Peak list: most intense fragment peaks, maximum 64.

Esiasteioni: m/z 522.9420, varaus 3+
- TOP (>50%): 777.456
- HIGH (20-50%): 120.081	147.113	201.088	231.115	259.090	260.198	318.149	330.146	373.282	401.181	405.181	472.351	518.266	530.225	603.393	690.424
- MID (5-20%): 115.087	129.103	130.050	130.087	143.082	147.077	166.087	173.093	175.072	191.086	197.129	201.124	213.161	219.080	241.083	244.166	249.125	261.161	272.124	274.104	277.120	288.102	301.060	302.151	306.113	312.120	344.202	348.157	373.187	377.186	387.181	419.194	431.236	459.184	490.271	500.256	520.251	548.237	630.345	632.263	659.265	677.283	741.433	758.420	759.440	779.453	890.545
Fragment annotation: [(147.113, "y1+"), (260.198, "y2+"), (373.282, "y3+"), (472.351, "y4+"), (603.393, "y5+"), (690.424, "y6+"), (777.456, "y7+"), (890.545, "y8+"), (277.120, "b2+"), (348.157, "b3+"), (419.194, "b4+"), (548.237, "b5+"), (677.283, "b6+"), (129.103, "y1-H2O+"), (130.087, "y1-NH3+"), (759.440, "y7-H2O+"), (330.146, "b3-H2O+"), (401.181, "b4-H2O+"), (530.225, "b5-H2O+"), (659.265, "b6-H2O+"), (249.125, "a2+"), (115.087, "int(AA-CO)"), (143.082, "int(AA)"), (147.077, "int(SS-CO)"), (173.093, "int(AE-CO)"), (175.072, "int(SS)"), (191.086, "int(SM-CO)"), (201.088, "int(AE)"), (201.124, "int(IS)"), (213.161, "int(VL)"), (219.080, "int(SM)"), (231.115, "int(MV)"), (272.124, "int(AAE)"), (288.102, "int(SSM-H2O)"), (306.113, "int(SSM)"), (318.149, "int(SMV)"), (344.202, "int(MVL)"), (405.181, "int(SSMV)"), (431.236, "int(SMVL)"), (120.081, "immonium F")]
Likeliest peptide: EFAAEEISSMVLIK
Reliability: 0.99
Calculated mass: 1565.8011 Da
Precursor error: +2.0 ppm
Matched intensity: 78%
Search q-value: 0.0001
Measured neutral mass: 1565.804 Da
Residues the ladder does not order: E1-F2

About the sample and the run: Sample conditions: organism: Arabidopsis thaliana; strain: Columbia; material: submerged culture medium; genotype: wild type; medium: B5 liquid medium with 1% sucrose; extract: Lys-C/trypsin digest. Proteolysis was carried out with trypsin. Fragment spectra were generated by HCD and measured on Q Exactive.